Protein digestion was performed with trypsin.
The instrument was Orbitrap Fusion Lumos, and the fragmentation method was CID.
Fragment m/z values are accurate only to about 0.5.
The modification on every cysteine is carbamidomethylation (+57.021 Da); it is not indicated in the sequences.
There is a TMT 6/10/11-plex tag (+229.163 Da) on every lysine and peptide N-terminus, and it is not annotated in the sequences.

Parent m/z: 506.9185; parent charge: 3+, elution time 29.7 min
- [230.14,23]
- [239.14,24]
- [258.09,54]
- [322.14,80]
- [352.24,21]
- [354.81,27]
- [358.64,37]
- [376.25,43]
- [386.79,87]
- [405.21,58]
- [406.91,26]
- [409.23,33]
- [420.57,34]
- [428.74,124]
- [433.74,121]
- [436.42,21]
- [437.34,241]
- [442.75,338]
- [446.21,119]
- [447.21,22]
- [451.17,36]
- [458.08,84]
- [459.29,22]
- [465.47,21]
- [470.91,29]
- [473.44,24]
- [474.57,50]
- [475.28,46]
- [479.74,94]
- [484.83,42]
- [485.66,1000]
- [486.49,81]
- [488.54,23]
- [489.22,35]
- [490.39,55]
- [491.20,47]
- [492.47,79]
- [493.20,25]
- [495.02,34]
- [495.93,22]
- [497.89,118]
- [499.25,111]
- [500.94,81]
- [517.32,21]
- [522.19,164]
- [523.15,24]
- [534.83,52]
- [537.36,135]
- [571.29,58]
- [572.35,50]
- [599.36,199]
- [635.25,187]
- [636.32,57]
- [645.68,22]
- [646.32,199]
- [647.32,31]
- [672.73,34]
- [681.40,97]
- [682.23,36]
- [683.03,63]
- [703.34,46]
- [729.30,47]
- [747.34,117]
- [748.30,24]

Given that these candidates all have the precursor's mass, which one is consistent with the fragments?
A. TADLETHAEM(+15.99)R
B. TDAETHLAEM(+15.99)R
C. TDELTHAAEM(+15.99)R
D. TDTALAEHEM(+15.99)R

TDAETHLAEM(+15.99)R, listed as B. Matched fragment ions of the b and y series: 8 for A, 16 for B, 9 for C and 8 for D.

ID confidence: confident
Peak annotations: 322.14 = y2, 386.79 = y6^2, 433.74 = b6-18^2, 437.34 = y7^2, 442.75 = b6^2, 446.21 = b2, 447.21 = b2 iso1, 451.17 = y3, 489.22 = a3, 499.25 = b7^2 or b3-18, 500.94 = p-18^3, 517.32 = b3, 522.19 = y4, 523.15 = y4 iso1, 537.36 = y9^2, 599.36 = b9^2, 635.25 = y5, 636.32 = y5 iso1, 646.32 = b4, 647.32 = b4 iso1, 747.34 = b5, 748.30 = b5 iso1